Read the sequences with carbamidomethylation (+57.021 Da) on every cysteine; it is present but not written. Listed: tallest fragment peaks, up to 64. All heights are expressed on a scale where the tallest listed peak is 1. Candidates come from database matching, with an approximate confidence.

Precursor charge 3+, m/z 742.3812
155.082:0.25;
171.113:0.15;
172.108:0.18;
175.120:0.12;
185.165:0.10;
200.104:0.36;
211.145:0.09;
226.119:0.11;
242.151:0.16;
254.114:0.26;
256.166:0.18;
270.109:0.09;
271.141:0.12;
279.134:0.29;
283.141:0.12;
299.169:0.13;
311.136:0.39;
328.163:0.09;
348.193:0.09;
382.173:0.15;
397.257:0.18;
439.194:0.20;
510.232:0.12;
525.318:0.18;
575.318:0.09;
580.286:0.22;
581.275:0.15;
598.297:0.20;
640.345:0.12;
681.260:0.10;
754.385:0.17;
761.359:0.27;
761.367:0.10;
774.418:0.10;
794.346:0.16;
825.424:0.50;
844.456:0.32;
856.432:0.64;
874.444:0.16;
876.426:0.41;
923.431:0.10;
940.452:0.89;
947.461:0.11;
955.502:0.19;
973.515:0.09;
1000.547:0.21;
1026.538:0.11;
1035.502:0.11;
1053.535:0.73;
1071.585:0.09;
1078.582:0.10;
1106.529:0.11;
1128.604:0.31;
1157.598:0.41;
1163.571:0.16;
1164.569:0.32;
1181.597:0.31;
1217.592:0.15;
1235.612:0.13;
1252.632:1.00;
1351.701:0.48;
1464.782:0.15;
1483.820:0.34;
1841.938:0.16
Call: QAAGAGAAYLVAQLDANDQHLK (confidence 99%)
Modifications: none
Molecular formula: C96H153N29O32
Calculated mass: 2224.1236 Da
Bonds covered: 15 of 21
From protein: Prenyltransferase and squalene oxidase repeat protein (SRIMR7_28680, A0ABY3ZCE7)
Position in protein: 280-301
Measured neutral mass: 2224.122 Da
Fragment ions: [(171.11, "internal VA"), (172.11, "a2"), (200.10, "b2"), (242.15, "internal QL"), (254.11, "b3-17"), (271.14, "b3"), (311.14, "b4-17"), (328.16, "b4"), (348.19, "internal AYL"), (382.17, "b5-17"), (397.26, "y3"), (439.19, "b6-17"), (510.23, "b7-17"), (525.32, "y4"), (580.29, "b8-18"), (581.28, "b8-17"), (598.30, "b8"), (640.35, "y5"), (754.39, "y6"), (761.36, "b9"), (825.42, "y7"), (856.43, "b10-18"), (874.44, "b10"), (923.43, "y8-17"), (940.45, "y8"), (955.50, "b11-18"), (973.52, "b11"), (1026.54, "b12-18"), (1053.54, "y9"), (1164.57, "y10-17"), (1181.60, "y10"), (1235.61, "y11-17"), (1252.63, "y11"), (1351.70, "y12"), (1464.78, "y13")]

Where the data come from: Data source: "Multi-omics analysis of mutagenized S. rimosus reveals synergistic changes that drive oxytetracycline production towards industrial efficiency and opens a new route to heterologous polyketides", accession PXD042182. The sample was taken from Streptomyces rimosus subsp. rimosus. Conditions of this sample: material: cells. The proteins had been digested by trypsin. MS instrument: Q Exactive HF. Fragments with a clear isotope pattern were recalculated as singly charged ions.